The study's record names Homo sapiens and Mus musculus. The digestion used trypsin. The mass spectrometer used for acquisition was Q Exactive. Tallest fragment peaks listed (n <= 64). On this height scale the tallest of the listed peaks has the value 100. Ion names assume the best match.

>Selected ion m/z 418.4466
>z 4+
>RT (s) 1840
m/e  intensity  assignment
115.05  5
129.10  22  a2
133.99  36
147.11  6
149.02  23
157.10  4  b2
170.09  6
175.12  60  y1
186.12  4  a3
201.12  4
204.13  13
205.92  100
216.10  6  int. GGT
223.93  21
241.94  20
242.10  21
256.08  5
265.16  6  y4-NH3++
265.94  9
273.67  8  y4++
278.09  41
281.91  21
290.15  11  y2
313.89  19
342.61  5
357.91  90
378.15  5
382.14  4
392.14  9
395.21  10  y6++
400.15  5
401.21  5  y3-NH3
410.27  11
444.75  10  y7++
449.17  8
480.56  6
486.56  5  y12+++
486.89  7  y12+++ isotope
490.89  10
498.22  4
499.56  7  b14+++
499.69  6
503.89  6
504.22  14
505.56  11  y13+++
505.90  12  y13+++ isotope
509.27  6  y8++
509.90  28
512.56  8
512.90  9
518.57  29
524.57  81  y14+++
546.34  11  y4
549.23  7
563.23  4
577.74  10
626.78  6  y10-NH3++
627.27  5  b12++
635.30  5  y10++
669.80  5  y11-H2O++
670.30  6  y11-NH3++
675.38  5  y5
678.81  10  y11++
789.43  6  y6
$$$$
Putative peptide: VGGTSDVEVNEKKDR with a calcium ion in place of two protons (+37.947 Da) (unlocalised) (90%)